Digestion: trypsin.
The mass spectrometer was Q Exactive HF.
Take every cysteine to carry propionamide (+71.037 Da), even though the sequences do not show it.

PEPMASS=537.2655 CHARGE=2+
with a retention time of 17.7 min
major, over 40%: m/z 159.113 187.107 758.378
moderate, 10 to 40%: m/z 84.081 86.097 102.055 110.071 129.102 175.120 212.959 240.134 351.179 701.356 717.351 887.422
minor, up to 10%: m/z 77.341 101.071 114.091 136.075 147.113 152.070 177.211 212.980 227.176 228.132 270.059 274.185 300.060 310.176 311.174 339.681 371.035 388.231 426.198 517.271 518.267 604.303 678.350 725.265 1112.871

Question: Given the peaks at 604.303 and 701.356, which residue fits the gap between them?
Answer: The two peaks differ by 97.053; this matches proline (P), residue mass 97.053.

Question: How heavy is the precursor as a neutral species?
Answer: A neutral mass of 1072.516 Da follows from (m/z − 1.00728) × 2.

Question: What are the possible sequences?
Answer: SVEGPSENVR
Probability correct: 0.99

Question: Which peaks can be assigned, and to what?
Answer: 102.06 imm. E, 159.11 a2, 175.12 y1, 187.11 b2, 274.19 y2, 351.18 y6(2+), 388.23 y3, 517.27 y4, 604.30 y5, 701.36 y6, 758.38 y7, 887.42 y8

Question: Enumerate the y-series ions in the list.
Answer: y1, y2, y3, y4, y5, y6, y7 and y8.

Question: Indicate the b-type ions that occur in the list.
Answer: b2.

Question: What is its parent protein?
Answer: Cytochrome b-c1 complex subunit 1, mitochondrial (UQCRC1, P31800), residues 200 to 209.

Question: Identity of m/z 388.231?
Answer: m/z 388.231 is labelled y3, which refers to the last 3 residues (NVR), charge 1+.